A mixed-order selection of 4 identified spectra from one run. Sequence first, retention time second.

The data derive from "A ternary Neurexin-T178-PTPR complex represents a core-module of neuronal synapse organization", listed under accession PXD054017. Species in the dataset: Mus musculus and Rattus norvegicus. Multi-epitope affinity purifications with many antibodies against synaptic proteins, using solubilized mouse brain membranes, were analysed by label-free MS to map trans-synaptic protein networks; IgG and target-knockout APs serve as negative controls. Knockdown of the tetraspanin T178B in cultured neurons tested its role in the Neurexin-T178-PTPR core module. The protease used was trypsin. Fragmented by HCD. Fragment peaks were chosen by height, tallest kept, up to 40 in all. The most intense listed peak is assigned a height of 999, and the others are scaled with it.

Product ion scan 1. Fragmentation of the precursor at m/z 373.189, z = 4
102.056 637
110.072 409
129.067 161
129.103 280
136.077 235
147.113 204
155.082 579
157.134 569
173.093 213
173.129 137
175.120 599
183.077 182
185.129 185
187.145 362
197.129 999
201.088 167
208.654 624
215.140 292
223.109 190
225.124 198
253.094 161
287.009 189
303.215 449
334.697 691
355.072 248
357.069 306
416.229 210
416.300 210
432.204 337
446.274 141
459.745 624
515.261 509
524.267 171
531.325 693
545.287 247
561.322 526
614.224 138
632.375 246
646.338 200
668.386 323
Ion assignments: y1 175.12, y2 303.22, y3 416.30, y3++ 208.65, y4 531.33, y5 668.39, y5++ 334.70, y6++ 416.23, y7++ 459.75, y8++ 524.27, y8-H2O++ 515.26, b2-H2O 225.12, a1 102.06, a2 215.14, int(EA-CO) 173.09, int(EA-H2O) 183.08, int(EA) 201.09, int(HD) 253.09, imm. H 110.07, imm. Y 136.08
Call: ELEAESYHDIKR - confident
RT (min): 28.7

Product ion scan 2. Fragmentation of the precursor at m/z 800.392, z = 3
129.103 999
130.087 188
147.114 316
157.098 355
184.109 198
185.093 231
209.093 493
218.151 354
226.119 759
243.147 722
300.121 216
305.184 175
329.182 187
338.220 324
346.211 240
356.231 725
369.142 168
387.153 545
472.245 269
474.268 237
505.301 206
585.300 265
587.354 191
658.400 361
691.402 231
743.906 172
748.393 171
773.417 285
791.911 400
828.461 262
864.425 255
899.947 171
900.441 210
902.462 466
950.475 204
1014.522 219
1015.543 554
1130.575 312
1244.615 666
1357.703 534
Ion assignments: y1 147.11, y2 218.15, y3 305.18, y5 505.30, y7 691.40, y8 828.46, y17++ 864.43, y18++ 899.95, y19++ 950.48, b2 185.09, b4 387.15, y1-H2O 129.10, y1-NH3 130.09, b4-H2O 369.14, a2 157.10, int(PSD) 300.12, y18++ M+1 900.44
Call: SPSDITAGAGLDDGQWHSVSLSAK - confident
RT (min): 54.6

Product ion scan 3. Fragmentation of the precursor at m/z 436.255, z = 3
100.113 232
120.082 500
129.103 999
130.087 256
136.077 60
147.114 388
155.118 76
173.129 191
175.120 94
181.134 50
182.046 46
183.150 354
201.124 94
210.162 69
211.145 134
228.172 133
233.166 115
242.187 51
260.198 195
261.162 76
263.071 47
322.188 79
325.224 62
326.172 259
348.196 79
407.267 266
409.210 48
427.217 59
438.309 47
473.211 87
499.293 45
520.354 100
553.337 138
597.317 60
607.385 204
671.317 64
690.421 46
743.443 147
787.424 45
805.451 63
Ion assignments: y1 147.11, y2 260.20, y3 407.27, y4 520.35, y5 607.39, b2 228.17, b3 325.22, b4 438.31, b5 553.34, y1-H2O 129.10, y1-NH3 130.09, y2-H2O 242.19, y6-CH4SO 690.42, y7-CH4SO 805.45, b2-H2O 210.16, b2-NH3 211.15, int(SL-CO) 173.13, int(SL) 201.12, int(LF-CO) 233.17, int(LF) 261.16, int(DM[Oxidation]) 263.07, int(PLD) 326.17, int(SLF) 348.20, int(PLDM[Oxidation]) 473.21, imm. F 120.08
Call: KVPLDM[Oxidation]SLFLK - confident
RT (min): 53.0

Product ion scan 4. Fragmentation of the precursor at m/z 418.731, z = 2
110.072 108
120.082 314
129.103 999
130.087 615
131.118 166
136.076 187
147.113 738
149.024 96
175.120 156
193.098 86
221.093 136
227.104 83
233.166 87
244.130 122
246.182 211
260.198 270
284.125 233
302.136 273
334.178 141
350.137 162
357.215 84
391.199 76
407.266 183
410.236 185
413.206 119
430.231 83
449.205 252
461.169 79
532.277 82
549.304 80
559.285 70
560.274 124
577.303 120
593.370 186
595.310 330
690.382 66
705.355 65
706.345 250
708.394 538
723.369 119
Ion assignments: y1 147.11, y2 246.18, y5 595.31, y6 723.37, y1-H2O 129.10, y1-NH3 130.09, y3-H2O 357.22, y5-H2O 577.30, y6-H2O 705.36, y6-NH3 706.35, int(GYE) 350.14, int(GYEV) 449.21, imm. Y 136.08
Call: IQGYEVK - fairly confident
RT (min): 26.7